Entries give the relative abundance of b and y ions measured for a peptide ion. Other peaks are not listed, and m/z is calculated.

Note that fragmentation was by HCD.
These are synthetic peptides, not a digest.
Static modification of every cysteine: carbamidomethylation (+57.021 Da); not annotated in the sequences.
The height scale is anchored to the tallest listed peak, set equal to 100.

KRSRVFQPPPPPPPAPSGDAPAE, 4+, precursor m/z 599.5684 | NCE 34
{148.0604, 27} y1
{219.0975, 6} y2
{301.5155, 3} b7 3+
{316.1503, 25} y3
{333.8664, 32} b8 3+
{366.2173, 100} b9 3+
{387.1874, 2} y4
{398.5682, 57} b10 3+
{430.9192, 15} b11 3+
{451.7696, 16} b7 2+
{463.2701, 5} b12 3+
{495.6210, 2} b13 3+
{500.2960, 7} b8 2+
{548.8223, 4} b9 2+
{597.3488, 7} b10 2+
{645.8751, 12} b11 2+
{694.4015, 13} b12 2+
{742.9279, 5} b13 2+
{791.4543, 2} b14 2+
{826.9728, 50} b15 2+
{911.4105, 3} y10
{1005.0394, 5} b19 2+
{1008.4633, 3} y11
{1040.5580, 3} b20 2+

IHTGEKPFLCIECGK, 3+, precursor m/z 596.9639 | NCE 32
{147.1128, 15} y1
{204.1343, 13} y2
{251.1503, 100} b2
{352.1979, 10} b3
{364.1649, 31} y3
{455.7427, 5} b8 2+
{493.2075, 20} y4
{512.2847, 2} b9 2+
{538.2620, 4} b5
{562.2674, 12} y9 2+
{592.3000, 4} b10 2+
{606.2916, 19} y5
{626.3149, 13} y10 2+
{666.3569, 5} b6
{719.3469, 17} y12 2+
{766.3222, 36} y6
{769.8707, 80} y13 2+
{838.4001, 6} y14 2+
{879.4063, 27} y7
{1026.4747, 10} y8
{1123.5275, 63} y9

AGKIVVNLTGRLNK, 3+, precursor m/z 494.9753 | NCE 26
{129.0659, 4} b2
{147.1128, 15} y1
{257.1608, 25} b3
{261.1557, 4} y2
{284.6945, 2} b6 2+
{294.1848, 2} y5 2+
{341.7159, 16} b7 2+
{344.7086, 17} y6 2+
{370.2449, 35} b4
{374.2398, 2} y3
{398.2580, 6} b8 2+
{401.2507, 13} y7 2+
{448.7818, 7} b9 2+
{458.2722, 23} y8 2+
{469.3133, 24} b5
{477.2926, 1} b10 2+
{507.8064, 40} y9 2+
{530.3409, 1} y4
{555.3431, 3} b11 2+
{557.3406, 89} y10 2+
{568.3817, 19} b6
{587.3624, 33} y5
{611.8851, 3} b12 2+
{613.8826, 100} y11 2+
{668.9066, 11} b13 2+
{677.9301, 16} y12 2+
{682.4246, 29} b7
{688.4100, 54} y6
{706.4408, 8} y13 2+
{795.5087, 6} b8
{801.4941, 10} y7
{915.5370, 9} y8
{1014.6055, 3} y9

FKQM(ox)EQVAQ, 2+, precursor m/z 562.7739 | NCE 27
{147.0764, 100} y1
{218.1135, 76} y2
{276.1707, 9} b2
{317.1819, 8} y3
{404.2292, 5} b3
{404.6866, 9} b6 2+
{454.2207, 11} b7 2+
{489.7393, 7} b8 2+
{551.2646, 5} b4
{680.3073, 7} b5
{808.3658, 23} b6
{907.4342, 54} b7
{978.4713, 61} b8

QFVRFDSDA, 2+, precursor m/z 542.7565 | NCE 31
{205.0819, 76} y2
{276.1343, 16} b2
{292.1139, 10} y3
{375.2027, 6} b3
{440.7192, 6} b7 2+
{498.2327, 63} b8 2+
{531.3038, 6} b4
{678.3722, 6} b5
{710.3104, 39} y6
{793.3992, 24} b6
{809.3788, 100} y7
{880.4312, 15} b7
{956.4472, 29} y8
{995.4581, 23} b8

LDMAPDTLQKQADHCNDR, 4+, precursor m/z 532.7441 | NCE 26
{175.1190, 3} y1
{229.1183, 16} b2
{351.1428, 3} y5 2+
{360.1588, 3} b3
{495.9003, 4} y12 3+
{528.2487, 2} b5
{566.5935, 100} y14 3+
{572.2516, 3} y9 2+
{590.2726, 32} y15 3+
{633.9527, 20} y16 3+
{636.2809, 4} y10 2+
{672.2950, 17} y17 3+
{692.8229, 3} y11 2+
{701.2784, 3} y5
{743.3468, 6} y12 2+
{800.8603, 6} y13 2+
{849.3867, 35} y14 2+
{884.9052, 7} y15 2+